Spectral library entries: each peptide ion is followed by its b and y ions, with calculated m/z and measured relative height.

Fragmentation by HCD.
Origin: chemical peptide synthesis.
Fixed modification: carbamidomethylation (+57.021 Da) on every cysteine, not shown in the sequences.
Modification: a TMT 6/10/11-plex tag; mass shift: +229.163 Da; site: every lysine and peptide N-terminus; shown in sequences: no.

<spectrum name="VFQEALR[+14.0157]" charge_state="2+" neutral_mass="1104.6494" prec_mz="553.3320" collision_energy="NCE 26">
<m_z>189.135 302.219 329.239 373.256 476.307 604.366 630.357 733.408 777.425 804.445 917.529</m_z>
<y>1.000 0.140 0.720 0.690 0.110 0.180 0.150 0.660 0.680 0.560 0.990</y>
<ion>"y1+" "y2+" "b1+" "y3+" "b2+" "b3+" "y5+" "b4+" "y6+" "b5+" "b6+"</ion>
</spectrum>

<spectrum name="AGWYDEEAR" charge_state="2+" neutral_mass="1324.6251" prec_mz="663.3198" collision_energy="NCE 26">
<m_z>175.119 246.156 301.207 358.229 375.199 504.241 544.308 619.268 707.371 782.332 822.398 951.441 968.411 1025.432 1080.484 1151.521</m_z>
<y>0.280 1.000 0.170 0.070 0.170 0.810 0.120 0.040 0.120 0.090 0.870 0.300 0.050 0.200 0.870 0.240</y>
<ion>"y1+" "y2+" "b1+" "b2+" "y3+" "y4+" "b3+" "y5+" "b4+" "y6+" "b5+" "b6+" "y7+" "y8+" "b7+" "b8+"</ion>
</spectrum>

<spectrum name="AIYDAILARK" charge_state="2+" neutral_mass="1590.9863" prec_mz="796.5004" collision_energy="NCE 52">
<m_z>301.207 376.276 414.291 415.295 532.377 577.355 603.414 692.382 716.498 763.419 876.503 900.619 1060.624</m_z>
<y>1.000 0.320 0.280 0.030 0.030 0.070 0.010 0.530 0.020 0.160 0.040 0.060 0.010</y>
<ion>"b1+" "y1+" "b2+" "y5++" "y2+" "b3+" "y3+" "b4+" "y4+" "b5+" "b6+" "y6+" "b8+"</ion>
</spectrum>

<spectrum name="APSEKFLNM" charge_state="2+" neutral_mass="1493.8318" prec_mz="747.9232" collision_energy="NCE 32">
<m_z>264.101 301.207 398.260 485.292 486.300 559.834 597.823 614.335 616.376 673.398 881.512 971.593 1010.554 1097.586 1118.661 1194.639 1231.745</m_z>
<y>0.030 0.780 0.020 0.030 0.150 0.340 0.170 0.110 0.540 0.700 0.130 0.020 0.050 0.060 0.020 1.000 0.020</y>
<ion>"y2+" "b1+" "b2+" "b3+" "b5++" "b6++" "y8++" "b4+" "b7++" "b8++" "y5+" "b5+" "y6+" "y7+" "b6+" "y8+" "b7+"</ion>
</spectrum>

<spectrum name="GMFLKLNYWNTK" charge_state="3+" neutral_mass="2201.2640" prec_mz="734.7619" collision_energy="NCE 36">
<m_z>287.192 376.276 418.232 477.323 518.325 565.301 574.867 591.366 631.888 678.385 713.420 762.951 777.446 806.460 819.493 863.481 893.027 914.005 940.509 958.547 1054.552 1167.636 1262.770</m_z>
<y>0.138 1.000 0.207 0.379 0.517 0.241 0.172 0.586 0.724 0.276 0.793 0.103 0.517 0.207 0.103 0.345 0.172 0.103 0.310 0.138 0.345 0.241 0.103</y>
<ion>"b1+" "y1+" "b2+" "y2+" "b5++" "b3+" "b6++" "y3+" "b7++" "b4+" "b8++" "y8++" "y4+" "b9++" "y9++" "b10++" "y10++" "b11++" "y5+" "y11++" "y6+" "y7+" "b7+"</ion>
</spectrum>

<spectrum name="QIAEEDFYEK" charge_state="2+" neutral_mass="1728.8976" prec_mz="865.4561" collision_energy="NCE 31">
<m_z>358.229 376.276 471.313 505.318 542.350 668.382 671.393 800.435 815.450 915.462 930.477 1059.520 1062.531 1188.562 1225.594 1259.599 1354.636 1372.683</m_z>
<y>1.000 0.700 0.660 0.280 0.370 0.270 0.420 0.260 0.980 0.960 0.300 0.360 0.260 0.350 0.220 0.850 0.330 0.720</y>
<ion>"b1+" "y1+" "b2+" "y2+" "b3+" "y3+" "b4+" "b5+" "y4+" "b6+" "y5+" "y6+" "b7+" "y7+" "b8+" "y8+" "b9+" "y9+"</ion>
</spectrum>

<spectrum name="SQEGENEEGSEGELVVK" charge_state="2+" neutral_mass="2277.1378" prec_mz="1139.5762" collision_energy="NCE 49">
<m_z>317.202 376.276 445.261 475.344 574.303 574.413 631.325 687.497 760.367 874.410 1003.453 1132.496 1189.517</m_z>
<y>1.000 0.650 0.670 0.360 0.620 0.130 0.390 0.030 0.490 0.430 0.210 0.100 0.040</y>
<ion>"b1+" "y1+" "b2+" "y2+" "b3+" "y3+" "b4+" "y4+" "b5+" "b6+" "b7+" "b8+" "b9+"</ion>
</spectrum>

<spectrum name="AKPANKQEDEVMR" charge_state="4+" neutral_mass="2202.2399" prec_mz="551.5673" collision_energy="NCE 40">
<m_z>175.119 301.207 306.159 329.736 405.228 413.781 433.290 470.803 518.991 534.270 557.333 600.347 633.370 635.021 649.297 658.465 689.353 773.398 778.340 835.496 900.017 906.399</m_z>
<y>1.000 0.189 0.076 0.358 0.264 0.132 0.132 0.076 0.113 0.528 0.830 0.698 0.226 0.132 0.170 0.076 0.076 0.377 0.076 0.076 0.151 0.076</y>
<ion>"y1+" "b1+" "y2+" "b2++" "y3+" "b4++" "b6+++" "b5++" "b8+++" "y4+" "b9+++" "b10+++" "b11+++" "y12+++" "y5+" "b2+" "y9++" "y11++" "y6+" "b9++" "b10++" "y7+"</ion>
</spectrum>